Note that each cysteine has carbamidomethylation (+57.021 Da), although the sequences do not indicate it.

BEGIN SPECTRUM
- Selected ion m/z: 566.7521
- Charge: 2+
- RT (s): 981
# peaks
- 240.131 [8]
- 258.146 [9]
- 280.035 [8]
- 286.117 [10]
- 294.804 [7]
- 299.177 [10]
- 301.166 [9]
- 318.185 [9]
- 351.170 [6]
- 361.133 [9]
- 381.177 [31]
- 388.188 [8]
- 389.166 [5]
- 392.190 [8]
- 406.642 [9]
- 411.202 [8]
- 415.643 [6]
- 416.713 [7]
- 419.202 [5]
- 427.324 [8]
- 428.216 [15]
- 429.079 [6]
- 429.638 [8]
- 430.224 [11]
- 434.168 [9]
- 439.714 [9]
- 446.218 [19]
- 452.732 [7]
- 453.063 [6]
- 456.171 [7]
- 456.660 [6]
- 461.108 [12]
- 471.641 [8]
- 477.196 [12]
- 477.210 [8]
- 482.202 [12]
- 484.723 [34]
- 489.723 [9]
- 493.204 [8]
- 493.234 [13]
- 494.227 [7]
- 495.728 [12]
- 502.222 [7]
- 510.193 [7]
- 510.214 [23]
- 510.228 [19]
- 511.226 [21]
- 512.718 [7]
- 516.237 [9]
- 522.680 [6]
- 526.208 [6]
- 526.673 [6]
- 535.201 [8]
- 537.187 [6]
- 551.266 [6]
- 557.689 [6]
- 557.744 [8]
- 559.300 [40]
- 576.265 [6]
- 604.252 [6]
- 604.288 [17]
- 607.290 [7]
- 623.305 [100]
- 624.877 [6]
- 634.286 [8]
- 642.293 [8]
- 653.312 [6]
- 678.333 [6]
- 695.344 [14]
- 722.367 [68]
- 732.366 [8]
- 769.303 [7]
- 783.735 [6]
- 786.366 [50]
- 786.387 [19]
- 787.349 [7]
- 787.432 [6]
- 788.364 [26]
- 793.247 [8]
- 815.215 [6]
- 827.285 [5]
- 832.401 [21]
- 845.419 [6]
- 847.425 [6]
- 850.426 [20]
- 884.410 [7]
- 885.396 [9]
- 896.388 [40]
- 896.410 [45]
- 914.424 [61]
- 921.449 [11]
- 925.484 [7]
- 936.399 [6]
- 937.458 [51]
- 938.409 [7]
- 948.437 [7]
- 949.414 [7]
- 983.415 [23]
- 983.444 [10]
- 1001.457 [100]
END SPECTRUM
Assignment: MSQYLESM[Oxidation]K (99%)
Calculated monoisotopic mass: 1131.4940 Da
Mass error: -3.9 ppm
Intensity explained: 42%
Bonds covered: 6 of 8
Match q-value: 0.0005
Protein match: NADH-cytochrome b5 reductase 3 (CYB5R3, P07514)
Protein positions: 127-135
Species: Bos taurus
Measured neutral mass: 1131.490 Da
Residues whose order the peaks leave open: S7-K9
Fragment annotation: y3 381.177; y4 510.228; y5 623.305; y6 786.366; y7 914.424; y8 1001.457; b4 510.193; y4-NH3 493.204; y6-CH4SO 722.367; y7-CH4SO 850.426; y7-H2O 896.410; y8-CH4SO 937.458; y8-H2O 983.444; a4 482.202; prec-H2O 2+ 557.744; int(LESM[Oxidation]) 477.196

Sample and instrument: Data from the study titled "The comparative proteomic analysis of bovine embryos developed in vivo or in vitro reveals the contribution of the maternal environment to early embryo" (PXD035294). Species sampled: Bos taurus. Sample details: material: pool of 4 embryos; time: 4-6 cell stage. The digestion used trypsin. The instrument used was timsTOF.